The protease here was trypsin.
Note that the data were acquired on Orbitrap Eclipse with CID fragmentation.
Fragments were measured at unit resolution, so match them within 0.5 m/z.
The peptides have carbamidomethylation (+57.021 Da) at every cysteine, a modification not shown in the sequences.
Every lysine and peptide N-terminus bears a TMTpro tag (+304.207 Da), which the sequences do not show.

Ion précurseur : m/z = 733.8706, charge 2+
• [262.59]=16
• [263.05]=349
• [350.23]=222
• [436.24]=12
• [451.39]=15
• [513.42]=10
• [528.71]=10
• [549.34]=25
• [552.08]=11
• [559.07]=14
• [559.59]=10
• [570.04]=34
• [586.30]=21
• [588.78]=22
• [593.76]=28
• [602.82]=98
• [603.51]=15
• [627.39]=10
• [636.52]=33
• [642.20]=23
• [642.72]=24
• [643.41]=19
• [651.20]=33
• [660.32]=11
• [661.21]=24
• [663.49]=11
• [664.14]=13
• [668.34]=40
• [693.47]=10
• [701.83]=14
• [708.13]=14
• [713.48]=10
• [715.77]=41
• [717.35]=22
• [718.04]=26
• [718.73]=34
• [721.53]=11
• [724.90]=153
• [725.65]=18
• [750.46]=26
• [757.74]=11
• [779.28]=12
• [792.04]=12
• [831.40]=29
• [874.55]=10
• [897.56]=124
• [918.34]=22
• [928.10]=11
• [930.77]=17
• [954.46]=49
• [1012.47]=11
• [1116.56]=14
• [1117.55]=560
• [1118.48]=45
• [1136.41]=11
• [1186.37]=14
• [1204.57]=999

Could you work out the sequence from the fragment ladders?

Precursor neutral mass is 1465.727 Da (m/z 733.8706, charge state 2+).

y ions: C-terminus first, starting mass water plus a proton (19.018):
y2 263.05: +244.03 = a gap that fits D + E, or F + P, or L/I + M, or M(+15.99) + P (order open)
y3 350.23: +87.18 = S
y ion 717.35: +367.12 = a gap (residues unknown)
y ion 831.40: +114.05 = possibly N, or G + G
y ion 918.34: +86.94 = S
Last y -> MH+ (whole peptide): 548.39 = a gap that fits D + E, or F + P, or L/I + M, or M(+15.99) + P, after taking off the terminal +304.21 (order open)

We read the b series from the N-terminus, starting from a proton (1.007):
b2 549.34: +548.33 = a gap that fits D + E, or F + P, or L/I + M, or M(+15.99) + P, after taking off the terminal +304.21 (order open)
b3 636.52: +87.18 = S
b ion 750.46: +113.94 = possibly N, or G + G
b ion 897.56: +147.10 = F
b ion 954.46: +56.90 = G
b ion 1117.55: +163.09 = Y
b ion 1204.57: +87.02 = S
Interval from the last b ion to the full peptide (MH+ less H2O): 244.15 = a gap that fits D + E, or F + P, or L/I + M, or M(+15.99) + P (order open)

What the steps support is <548.33>S<113.94>FGYS<244.03>; they leave the rest open.

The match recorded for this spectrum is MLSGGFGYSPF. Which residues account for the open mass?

548.33 = (tmtpro)-ML (calculated 548.332)
113.94 = GG (calculated 114.043)
244.03 = PF (calculated 244.121)
The whole peptide comes to 1465.724 Da, against 1465.727 measured.

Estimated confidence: confident, 99%
What each peak is: [(263.05, "y_2"), (350.23, "y_3"), (549.34, "b_2"), (636.52, "b_3"), (717.35, "y_6"), (724.90, "precursor-H2O++"), (750.46, "b_5"), (831.40, "y_8"), (897.56, "b_6"), (918.34, "y_9"), (954.46, "b_7"), (1117.55, "b_8"), (1118.48, "b_8 isotope"), (1204.57, "b_9")]